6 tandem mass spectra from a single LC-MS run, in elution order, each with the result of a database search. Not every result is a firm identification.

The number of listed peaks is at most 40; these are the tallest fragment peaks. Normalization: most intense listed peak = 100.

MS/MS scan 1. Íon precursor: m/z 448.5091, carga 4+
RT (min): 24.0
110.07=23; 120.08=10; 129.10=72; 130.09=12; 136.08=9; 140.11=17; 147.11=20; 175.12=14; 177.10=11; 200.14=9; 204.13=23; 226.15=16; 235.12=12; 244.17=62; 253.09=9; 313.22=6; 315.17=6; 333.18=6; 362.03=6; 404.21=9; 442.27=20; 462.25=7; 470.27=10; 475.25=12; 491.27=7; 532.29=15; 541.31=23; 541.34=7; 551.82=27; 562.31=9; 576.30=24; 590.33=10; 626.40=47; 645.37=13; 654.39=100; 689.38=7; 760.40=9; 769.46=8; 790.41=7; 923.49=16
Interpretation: K[+56.0262]KEVAGAKPHITAAEGK
Probability correct: 65%
Other candidates: KK[+56.0262]EVAGAKPHITAAEGK, probability 25%
Ions assigned for the first candidate: {"129.10": "y1-18", "551.82": "b10^2", "576.30": "y6", "204.13": "y2", "110.07": "imm H", "147.11": "y1", "442.27": "b3", "923.49": "y9", "130.09": "y1-17", "475.25": "y5", "590.33": "y12^2", "404.21": "y4", "462.25": "y9^2", "689.38": "y7", "541.34": "b4", "315.17": "y3-18", "313.22": "b2", "333.18": "y3"}

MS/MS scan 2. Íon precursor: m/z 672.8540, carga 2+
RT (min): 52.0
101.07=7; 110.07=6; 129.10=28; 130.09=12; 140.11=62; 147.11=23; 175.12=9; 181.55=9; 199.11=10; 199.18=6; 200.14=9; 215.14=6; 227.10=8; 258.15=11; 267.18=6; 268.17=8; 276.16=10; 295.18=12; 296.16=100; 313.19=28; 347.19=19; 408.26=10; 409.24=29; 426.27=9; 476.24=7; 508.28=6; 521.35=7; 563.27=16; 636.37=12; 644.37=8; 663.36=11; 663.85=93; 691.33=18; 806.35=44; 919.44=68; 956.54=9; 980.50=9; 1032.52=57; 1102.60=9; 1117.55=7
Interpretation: QK[+56.0262]ILDQSEAEK
Probability correct: 90%
Ions assigned: {"296.16": "b2-17", "663.85": "precursor-18^2", "919.44": "y8", "1032.52": "y9", "806.35": "y7", "409.24": "b3-17", "313.19": "b2", "129.10": "y1-18", "147.11": "y1", "347.19": "y3", "691.33": "y6", "563.27": "y5", "130.09": "y1-17", "295.18": "b2-18", "636.37": "b5-18", "258.15": "y2-18", "276.16": "y2", "408.26": "b3-18", "426.27": "b3", "980.50": "b8-18", "101.07": "a1", "521.35": "b4-18", "476.24": "y4"}

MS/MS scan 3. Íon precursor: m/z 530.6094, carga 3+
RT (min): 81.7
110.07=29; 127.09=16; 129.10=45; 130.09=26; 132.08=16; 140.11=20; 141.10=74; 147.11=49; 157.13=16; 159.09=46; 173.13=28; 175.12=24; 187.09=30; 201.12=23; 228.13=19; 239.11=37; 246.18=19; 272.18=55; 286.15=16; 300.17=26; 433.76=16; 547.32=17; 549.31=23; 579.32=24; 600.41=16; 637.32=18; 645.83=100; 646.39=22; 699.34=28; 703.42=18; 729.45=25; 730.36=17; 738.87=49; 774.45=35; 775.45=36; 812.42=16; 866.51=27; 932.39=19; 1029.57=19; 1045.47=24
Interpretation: LWC[+57.0215]TYHEK[+56.0262]GLVK
Probability correct: 85%
Ions assigned: {"645.83": "y10^2", "272.18": "a2", "738.87": "y11^2", "147.11": "y1", "159.09": "imm W", "129.10": "y1-18", "110.07": "imm H", "866.51": "y7", "130.09": "y1-17", "300.17": "b2", "729.45": "y6", "1029.57": "y8", "246.18": "y2", "637.32": "y10-17^2", "730.36": "y11-17^2", "433.76": "y7^2", "600.41": "y5"}

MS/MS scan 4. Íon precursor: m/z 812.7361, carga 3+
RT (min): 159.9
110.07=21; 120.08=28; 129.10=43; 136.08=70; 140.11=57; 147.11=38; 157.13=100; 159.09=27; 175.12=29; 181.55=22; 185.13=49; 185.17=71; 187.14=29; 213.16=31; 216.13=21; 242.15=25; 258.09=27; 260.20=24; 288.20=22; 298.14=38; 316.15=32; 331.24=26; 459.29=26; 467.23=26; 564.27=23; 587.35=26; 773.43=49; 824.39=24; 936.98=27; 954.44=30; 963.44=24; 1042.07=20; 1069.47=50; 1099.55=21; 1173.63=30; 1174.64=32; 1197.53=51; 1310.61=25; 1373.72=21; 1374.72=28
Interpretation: AIYDTPC[+57.0215]IQAESEK[+56.0262]WQQALK at M+1
Probability correct: 90%
Ions assigned: {"157.13": "a2", "136.08": "imm Y", "773.43": "y6", "185.13": "b2", "129.10": "y1-18", "147.11": "y1", "1174.64": "y9 M+1", "1173.63": "y9", "1374.72": "y11 M+1", "159.09": "imm W", "587.35": "y5", "459.29": "y4", "331.24": "y3", "260.20": "y2", "564.27": "b5", "1373.72": "y11"}

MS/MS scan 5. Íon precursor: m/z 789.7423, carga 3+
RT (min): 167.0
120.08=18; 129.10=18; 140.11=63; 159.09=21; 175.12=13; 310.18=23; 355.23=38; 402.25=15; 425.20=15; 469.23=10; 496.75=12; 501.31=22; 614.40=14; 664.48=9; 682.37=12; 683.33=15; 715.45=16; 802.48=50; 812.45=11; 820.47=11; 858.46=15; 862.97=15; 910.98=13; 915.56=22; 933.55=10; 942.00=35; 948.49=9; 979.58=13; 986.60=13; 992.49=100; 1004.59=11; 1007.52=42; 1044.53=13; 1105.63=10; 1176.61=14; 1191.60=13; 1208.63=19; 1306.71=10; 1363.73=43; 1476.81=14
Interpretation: unidentified

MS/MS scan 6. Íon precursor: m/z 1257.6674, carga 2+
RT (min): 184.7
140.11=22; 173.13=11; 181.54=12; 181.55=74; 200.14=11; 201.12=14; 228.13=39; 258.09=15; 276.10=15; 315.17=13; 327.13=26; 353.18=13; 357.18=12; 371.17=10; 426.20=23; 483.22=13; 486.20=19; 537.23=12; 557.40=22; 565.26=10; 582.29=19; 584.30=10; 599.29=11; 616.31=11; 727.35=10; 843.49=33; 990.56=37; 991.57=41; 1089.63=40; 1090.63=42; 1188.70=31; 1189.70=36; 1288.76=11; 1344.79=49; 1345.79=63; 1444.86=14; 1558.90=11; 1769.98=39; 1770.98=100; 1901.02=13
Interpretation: GMSLNLEPDNVGVVVFGNDK[+56.0262]LIK
Probability correct: 30%
Other candidates: GMSLNLEPDNVGVVVFGNDKLIK[+56.0262], probability 5%
Ions assigned for the first candidate: {"1345.79": "y12 M+1", "1344.79": "y12", "1090.63": "y9 M+1", "991.57": "y8 M+1", "1089.63": "y9", "1769.98": "y16", "990.56": "y8", "1189.70": "y10 M+1", "843.49": "y7", "1188.70": "y10", "327.13": "internal-PDN", "426.20": "internal-PDNV", "557.40": "y4", "486.20": "b5-17", "582.29": "internal-PDNVGV", "258.09": "b3-18", "276.10": "b3", "483.22": "internal-PDNVG", "315.17": "internal-SLN", "357.18": "internal-NLE", "616.31": "b6", "599.29": "b6-17", "727.35": "b7-18", "371.17": "b4-18"}

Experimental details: Species listed for the study: Escherichia coli and Homo sapiens. The study tests whether pre-fixing cells with 4% formaldehyde, optionally followed by Triton X-100 permeabilization, preserves cell structure and improves in situ protein labeling and crosslinking for crosslinking mass spectrometry. These runs are monovalent NHS-ester labeling experiments in A549 lung carcinoma cells, comparing live cells with formaldehyde-fixed and fixed plus permeabilized cells, to measure the percent of the proteome labeled. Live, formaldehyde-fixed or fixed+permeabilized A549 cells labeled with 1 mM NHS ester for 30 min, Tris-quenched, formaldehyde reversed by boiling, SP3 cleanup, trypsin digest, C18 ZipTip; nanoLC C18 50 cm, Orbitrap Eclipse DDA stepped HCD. Sample conditions: strain: A549; material: cells; treatment: no fixation; dose: 1 mM labeling reagent; time: 30 min labeling; medium: Ham's F-12K with 10% FBS. Cleavage enzyme: trypsin. Fragment spectra were generated by HCD and measured on Orbitrap Eclipse.